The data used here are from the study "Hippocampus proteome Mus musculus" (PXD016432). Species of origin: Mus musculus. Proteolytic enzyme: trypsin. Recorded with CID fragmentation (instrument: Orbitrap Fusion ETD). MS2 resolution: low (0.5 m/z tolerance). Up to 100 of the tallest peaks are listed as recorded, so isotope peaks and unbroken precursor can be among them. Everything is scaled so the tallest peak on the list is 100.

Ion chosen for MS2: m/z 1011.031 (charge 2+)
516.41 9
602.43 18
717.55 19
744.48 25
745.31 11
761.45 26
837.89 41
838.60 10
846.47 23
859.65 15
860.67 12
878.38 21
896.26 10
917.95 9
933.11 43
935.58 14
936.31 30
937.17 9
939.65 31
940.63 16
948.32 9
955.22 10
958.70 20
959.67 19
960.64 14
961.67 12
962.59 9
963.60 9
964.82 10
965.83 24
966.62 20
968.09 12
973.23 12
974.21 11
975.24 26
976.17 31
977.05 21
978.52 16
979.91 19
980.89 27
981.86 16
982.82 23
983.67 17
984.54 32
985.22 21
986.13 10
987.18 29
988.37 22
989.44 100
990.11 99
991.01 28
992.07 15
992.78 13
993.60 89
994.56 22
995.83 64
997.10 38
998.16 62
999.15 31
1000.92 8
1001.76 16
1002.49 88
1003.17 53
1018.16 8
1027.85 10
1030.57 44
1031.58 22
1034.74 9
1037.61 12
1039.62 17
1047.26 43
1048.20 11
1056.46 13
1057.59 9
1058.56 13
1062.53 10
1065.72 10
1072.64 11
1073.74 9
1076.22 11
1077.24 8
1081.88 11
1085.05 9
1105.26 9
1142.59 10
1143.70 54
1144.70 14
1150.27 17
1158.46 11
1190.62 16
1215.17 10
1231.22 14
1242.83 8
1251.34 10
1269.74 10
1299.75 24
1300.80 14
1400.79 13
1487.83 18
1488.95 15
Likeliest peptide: [Carbamyl]-LFTESTGVLALEDKELGR
Match confidence: likely
Fragment assignments: y(5) = 602.43 | y(6) = 717.55 | y(7) = 846.47 | y(9) = 1030.57 | y(10) = 1143.70 | y(11) = 1242.83 | y(12) = 1299.75 | y(13) = 1400.79 | y(14) = 1487.83 | y(16)++ = 859.65 | y(17)++ = 933.11 | b(8) = 878.38 | b(10) = 1062.53 | b(7)-H2O = 761.45 | precursor-H2O++ = 1002.49 | y(9) isotope = 1031.58 | y(10) isotope = 1144.70 | y(12) isotope = 1300.80 | y(14) isotope = 1488.95